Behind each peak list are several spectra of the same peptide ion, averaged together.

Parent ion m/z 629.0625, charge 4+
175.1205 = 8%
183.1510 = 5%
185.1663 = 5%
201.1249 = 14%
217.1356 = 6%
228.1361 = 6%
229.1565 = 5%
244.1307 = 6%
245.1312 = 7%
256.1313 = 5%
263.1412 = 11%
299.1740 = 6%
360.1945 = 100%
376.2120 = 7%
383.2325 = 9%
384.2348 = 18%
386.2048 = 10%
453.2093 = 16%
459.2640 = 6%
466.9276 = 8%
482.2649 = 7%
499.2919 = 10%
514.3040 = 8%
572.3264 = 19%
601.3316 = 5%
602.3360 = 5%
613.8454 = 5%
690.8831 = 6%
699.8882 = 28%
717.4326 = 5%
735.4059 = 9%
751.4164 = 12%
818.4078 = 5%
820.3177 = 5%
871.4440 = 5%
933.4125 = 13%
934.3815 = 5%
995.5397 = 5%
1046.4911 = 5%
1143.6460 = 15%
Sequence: KQYEYPVFSHVQAGMFSPELR - 60%
Peak assignments: 514.3040 -> y4, 175.1205 -> y1, 601.3316 -> y5

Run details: Material from Escherichia coli was analysed. Fragmentation mode: HCD.